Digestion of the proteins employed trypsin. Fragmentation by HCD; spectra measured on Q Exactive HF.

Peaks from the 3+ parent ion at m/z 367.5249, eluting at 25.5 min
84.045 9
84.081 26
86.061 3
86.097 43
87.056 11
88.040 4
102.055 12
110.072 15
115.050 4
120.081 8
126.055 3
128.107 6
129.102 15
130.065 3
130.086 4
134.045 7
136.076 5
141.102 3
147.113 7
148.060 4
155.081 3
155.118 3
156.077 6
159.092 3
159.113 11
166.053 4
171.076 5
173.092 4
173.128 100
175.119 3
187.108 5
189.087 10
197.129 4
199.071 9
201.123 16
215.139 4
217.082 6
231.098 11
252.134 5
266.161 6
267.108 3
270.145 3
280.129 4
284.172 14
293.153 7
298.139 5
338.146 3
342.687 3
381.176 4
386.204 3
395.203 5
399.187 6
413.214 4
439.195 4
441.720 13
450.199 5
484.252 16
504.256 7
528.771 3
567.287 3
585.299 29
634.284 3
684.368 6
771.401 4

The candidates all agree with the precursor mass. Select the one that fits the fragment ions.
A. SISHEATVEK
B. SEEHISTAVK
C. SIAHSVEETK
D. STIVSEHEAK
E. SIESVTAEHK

Answer: E (SIESVTAEHK). Matched b and y ions: 3 for A, 3 for B, 2 for C, 3 for D and 11 for E.

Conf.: 0.99
Ion assignments: y1 = 147.11 | y2 = 284.17 | y3 = 413.21 | y4 = 484.25 | y5 = 585.30 | y5 2+ = 293.15 | y6 = 684.37 | y6 2+ = 342.69 | y7 = 771.40 | y7 2+ = 386.20 | b2 = 201.12 | y1-H2O = 129.10 | y1-NH3 = 130.09 | y2-H2O = 266.16 | y3-H2O = 395.20 | y5-H2O = 567.29 | y8-H2O 2+ = 441.72 | b4-H2O = 399.19 | a2 = 173.13 | internal TA-H2O = 155.08 | internal SV-CO = 159.11 | internal TA = 173.09 | internal SV = 187.11 | internal ES-CO = 189.09 | internal ES-H2O = 199.07 | internal ES = 217.08 | internal EH = 267.11 | internal AEH = 338.15 | internal TAEH = 439.20 | imm(E-H2O) = 84.05 | imm(K-NH3) = 84.08 | imm(L/I) = 86.10 | imm(E) = 102.06 | imm(H) = 110.07